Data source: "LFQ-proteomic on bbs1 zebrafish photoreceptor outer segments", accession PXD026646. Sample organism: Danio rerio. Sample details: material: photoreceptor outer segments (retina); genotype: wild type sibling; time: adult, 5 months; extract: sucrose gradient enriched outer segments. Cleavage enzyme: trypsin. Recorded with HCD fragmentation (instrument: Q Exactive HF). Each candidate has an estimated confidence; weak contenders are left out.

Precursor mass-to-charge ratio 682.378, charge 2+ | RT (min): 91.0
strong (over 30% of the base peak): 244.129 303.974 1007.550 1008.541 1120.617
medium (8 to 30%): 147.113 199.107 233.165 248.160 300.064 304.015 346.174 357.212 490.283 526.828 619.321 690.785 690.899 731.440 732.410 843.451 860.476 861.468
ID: SGVLFQIEEITK
Estimated confidence: 0.99
Alternatives: none
Elemental formula: C62H102N14O20
Calculated mass: 1362.7395 Da
Bond coverage: 8 of 11
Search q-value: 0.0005
Protein match: Mammalian ependymin-related protein 1 (epdr1, Q6DH25)
Residues: 84-95
Taxon: Danio rerio
Neutral mass: 1362.741 Da
Fragment ions:
147.113	y1
248.160	y2
490.283	y4
619.321	y5
732.410	y6
860.476	y7
1007.550	y8
1120.617	y9
244.129	b3
357.212	b4
843.451	y7-NH3